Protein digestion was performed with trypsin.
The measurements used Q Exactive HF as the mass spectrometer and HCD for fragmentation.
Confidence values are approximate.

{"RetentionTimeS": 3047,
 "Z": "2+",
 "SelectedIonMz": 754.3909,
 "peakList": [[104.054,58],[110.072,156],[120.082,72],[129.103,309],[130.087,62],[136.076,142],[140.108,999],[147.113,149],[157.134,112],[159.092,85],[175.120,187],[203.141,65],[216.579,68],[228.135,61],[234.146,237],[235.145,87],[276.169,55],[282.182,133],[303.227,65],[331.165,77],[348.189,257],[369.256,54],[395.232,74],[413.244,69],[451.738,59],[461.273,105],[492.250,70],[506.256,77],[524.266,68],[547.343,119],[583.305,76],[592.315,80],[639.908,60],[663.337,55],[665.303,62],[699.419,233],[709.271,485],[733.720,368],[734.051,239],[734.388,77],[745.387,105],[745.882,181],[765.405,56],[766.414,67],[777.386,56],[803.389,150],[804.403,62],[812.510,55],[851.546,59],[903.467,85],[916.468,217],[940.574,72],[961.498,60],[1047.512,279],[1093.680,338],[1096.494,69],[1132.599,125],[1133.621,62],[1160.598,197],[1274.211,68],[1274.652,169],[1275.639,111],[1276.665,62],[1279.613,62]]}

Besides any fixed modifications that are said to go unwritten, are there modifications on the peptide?
The answer is no.

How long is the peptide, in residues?
A total of 12 residues.

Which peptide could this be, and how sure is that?
#1 WYRAPEIMLNSK | 99%

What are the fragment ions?
104.054 Imm-M; 129.103 y1-H2O; 130.087 y1-NH3; 136.076 Imm-Y; 147.113 y1; 159.092 Imm-W; 234.146 y2; 331.165 y3-NH3; 348.189 y3; 461.273 y4; 506.256 b3; 592.315 y5; 745.387 prec-H2O 2+; 745.882 prec-NH3 2+; 803.389 b6; 916.468 b7; 1047.512 b8; 1132.599 a9; 1160.598 b9; 1274.652 b10

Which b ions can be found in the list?
b3, b6, b7, b8, b9 and b10.

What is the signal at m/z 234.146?
m/z 234.146 is assigned as y2, that is, the last 2 residues (SK), charge 1+.

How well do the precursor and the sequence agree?
The theoretical m/z is 754.3899, which gives an error of +1.3 ppm.

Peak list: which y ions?
y1, y2, y3, y4 and y5.